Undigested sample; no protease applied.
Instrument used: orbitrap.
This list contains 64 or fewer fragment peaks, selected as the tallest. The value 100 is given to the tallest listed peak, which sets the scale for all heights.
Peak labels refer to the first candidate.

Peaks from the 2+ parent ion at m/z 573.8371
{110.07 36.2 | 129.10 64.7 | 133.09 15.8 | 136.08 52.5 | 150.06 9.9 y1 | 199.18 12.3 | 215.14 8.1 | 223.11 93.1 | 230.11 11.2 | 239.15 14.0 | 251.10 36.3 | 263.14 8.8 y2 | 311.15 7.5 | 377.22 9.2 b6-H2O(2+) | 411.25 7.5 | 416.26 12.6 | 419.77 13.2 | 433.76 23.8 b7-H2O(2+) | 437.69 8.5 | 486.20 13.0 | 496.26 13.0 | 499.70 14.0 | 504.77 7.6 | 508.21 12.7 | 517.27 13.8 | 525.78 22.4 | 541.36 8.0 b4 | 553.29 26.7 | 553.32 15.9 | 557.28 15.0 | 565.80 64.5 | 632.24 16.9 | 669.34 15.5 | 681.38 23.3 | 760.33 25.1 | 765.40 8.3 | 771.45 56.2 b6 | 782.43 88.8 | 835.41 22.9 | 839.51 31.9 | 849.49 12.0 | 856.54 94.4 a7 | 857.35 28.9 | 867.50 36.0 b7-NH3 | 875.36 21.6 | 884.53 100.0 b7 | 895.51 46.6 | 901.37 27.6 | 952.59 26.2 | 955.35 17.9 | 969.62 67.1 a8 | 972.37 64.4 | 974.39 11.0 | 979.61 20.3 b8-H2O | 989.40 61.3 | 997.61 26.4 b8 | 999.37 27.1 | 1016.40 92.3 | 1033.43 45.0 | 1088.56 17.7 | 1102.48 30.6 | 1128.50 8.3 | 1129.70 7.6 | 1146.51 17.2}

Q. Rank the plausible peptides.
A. QRKKTELIM (0.98)

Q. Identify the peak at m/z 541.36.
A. The peak at m/z 541.36 is assigned to b4, which represents the first 4 residues (QRKK), charge 1+.

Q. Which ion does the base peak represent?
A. m/z: 884.53 | Ion: b7 | Description: the first 7 residues (QRKKTEL), charge 1+

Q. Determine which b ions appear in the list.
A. b4, b6, b7 and b8.

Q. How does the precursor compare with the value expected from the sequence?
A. The deviation from the calculated m/z of 573.8368 is +0.5 ppm.